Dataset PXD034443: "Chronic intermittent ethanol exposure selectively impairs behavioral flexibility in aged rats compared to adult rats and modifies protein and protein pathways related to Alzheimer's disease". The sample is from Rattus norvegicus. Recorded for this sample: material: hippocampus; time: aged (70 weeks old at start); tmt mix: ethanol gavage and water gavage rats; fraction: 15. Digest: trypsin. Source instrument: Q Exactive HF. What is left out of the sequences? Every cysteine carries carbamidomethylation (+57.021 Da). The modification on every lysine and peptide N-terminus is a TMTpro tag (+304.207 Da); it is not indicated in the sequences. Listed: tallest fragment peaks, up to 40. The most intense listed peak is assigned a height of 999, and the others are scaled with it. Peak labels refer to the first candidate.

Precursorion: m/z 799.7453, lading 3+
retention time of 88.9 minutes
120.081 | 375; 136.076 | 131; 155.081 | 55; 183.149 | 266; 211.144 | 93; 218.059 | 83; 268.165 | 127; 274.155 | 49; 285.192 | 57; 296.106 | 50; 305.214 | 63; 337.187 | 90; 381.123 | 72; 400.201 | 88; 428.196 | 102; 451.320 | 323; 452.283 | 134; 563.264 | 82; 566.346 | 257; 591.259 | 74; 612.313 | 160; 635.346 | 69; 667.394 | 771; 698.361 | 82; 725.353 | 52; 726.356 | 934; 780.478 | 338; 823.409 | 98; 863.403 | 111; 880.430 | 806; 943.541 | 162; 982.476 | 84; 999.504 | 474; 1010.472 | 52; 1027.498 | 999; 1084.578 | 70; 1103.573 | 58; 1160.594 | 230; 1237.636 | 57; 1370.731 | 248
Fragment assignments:
y1: 451.320
y2: 566.346
y3: 667.394
y4: 780.478
y5: 943.541
y6: 1103.573
y7: 1160.594
y9: 1370.731
b1: 452.283
b2: 612.313
b3: 726.356
b4: 823.409
b5: 880.430
b6: 1027.498
b8: 1237.636
b5-17: 863.403
b6-17: 1010.472
a3: 698.361
a6: 999.504
internal-PG: 155.081
internal-PI-28: 183.149
internal-PI: 211.144
internal-GC: 218.059
internal-PIG: 268.165
internal-GCY: 381.123
internal-PIGC: 428.196
internal-PIGCY: 591.259
imm. F: 120.081
imm. Y: 136.076
whole tag: 305.214
Peptide candidates:
1. FCNPGFPIGCYITDK (almost certain)
Modifications: only the fixed ones | Monoisotopic mass: 2396.2154 Da | Error: -0.6 ppm | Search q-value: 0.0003 | Organism: Rattus norvegicus | Precursor neutral mass: 2396.214 Da | Order taken from the database: P7-I8